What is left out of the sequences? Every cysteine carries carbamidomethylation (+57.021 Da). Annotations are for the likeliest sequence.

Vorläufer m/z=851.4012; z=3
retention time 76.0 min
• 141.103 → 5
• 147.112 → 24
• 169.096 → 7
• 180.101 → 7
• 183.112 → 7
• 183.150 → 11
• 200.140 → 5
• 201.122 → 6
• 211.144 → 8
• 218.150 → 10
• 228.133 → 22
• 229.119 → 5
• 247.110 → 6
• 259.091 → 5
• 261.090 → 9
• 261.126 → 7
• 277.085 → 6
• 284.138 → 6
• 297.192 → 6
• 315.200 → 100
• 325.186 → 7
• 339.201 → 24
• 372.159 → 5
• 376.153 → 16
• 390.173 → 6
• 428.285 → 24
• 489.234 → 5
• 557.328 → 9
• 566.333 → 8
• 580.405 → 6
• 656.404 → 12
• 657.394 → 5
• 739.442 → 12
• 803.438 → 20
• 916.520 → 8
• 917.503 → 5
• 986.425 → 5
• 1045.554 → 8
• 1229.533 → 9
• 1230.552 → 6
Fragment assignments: y3 at 315.200, y4 at 428.285, y1 at 147.112, internal-PLQ at 339.201, b2 at 228.133, y7 at 803.438, internal-M[+15.9949]VE at 376.153, y6 at 656.404, internal-PL-CO at 183.150, y2 at 218.150, y5 at 557.328, b10 at 1229.533, internal-ME at 261.090, b5 at 566.333, y8 at 916.520, y9 at 1045.554, internal-PL at 211.144, internal-PA at 169.096, internal-IM[+15.9949] at 261.126, b3 at 325.186, a3 at 297.192, internal-M[+15.9949]V at 247.110, y2-NH3 at 201.122, internal-M[+15.9949]E at 277.085, a2 at 200.140, internal-VE at 229.119, internal-EIM[+15.9949]V at 489.234, internal-EE at 259.091, internal-PA-CO at 141.103
Call: INPLQM[+15.9949]EEEEFMEIM[+15.9949]VEIPAK
ID confidence: 75%
Next best: INPLQMEEEEFM[+15.9949]EIM[+15.9949]VEIPAK 25%
The fragments leave the site open.

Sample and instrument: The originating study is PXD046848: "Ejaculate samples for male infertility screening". The analysed material came from Homo sapiens. Conditions of this sample: material: spermatozoa; clinical group: healthy normozoospermic fertile. The digest was prepared with trypsin. Mass spectrometer used: Q Exactive HF.